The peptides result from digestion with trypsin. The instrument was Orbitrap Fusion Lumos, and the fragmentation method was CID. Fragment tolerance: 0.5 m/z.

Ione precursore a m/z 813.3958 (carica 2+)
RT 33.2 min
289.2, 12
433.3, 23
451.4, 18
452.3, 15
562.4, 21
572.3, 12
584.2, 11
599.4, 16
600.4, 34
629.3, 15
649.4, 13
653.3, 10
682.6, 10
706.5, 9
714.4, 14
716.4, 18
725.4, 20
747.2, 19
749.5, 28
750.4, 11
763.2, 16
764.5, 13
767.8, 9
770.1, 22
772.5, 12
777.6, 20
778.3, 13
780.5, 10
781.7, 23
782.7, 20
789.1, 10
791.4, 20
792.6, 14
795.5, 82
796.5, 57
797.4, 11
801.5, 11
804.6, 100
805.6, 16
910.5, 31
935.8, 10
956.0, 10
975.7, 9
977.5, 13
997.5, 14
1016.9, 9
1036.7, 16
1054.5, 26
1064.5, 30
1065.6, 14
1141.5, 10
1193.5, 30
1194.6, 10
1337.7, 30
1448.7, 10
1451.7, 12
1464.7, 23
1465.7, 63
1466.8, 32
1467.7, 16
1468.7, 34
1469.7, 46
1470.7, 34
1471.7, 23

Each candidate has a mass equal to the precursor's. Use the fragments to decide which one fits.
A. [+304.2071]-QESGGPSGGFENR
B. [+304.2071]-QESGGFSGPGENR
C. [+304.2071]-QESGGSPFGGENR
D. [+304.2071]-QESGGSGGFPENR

B
Matched b and y fragment ions: 11 for A, 17 for B, 11 for C and 11 for D.

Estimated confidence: 0.99
Marked peaks: 289.2 is y2, 433.3 is b1, 562.4 is b2, 572.3 is y5, 629.3 is y6, 649.4 is b3, 706.5 is b4, 716.4 is y7, 804.6 is precursor-H2O++, 910.5 is b6, 977.5 is y10, 997.5 is b7, 1054.5 is b8, 1064.5 is y11, 1065.6 is y11 13C, 1193.5 is y12, 1194.6 is y12 13C, 1337.7 is b11, 1451.7 is b12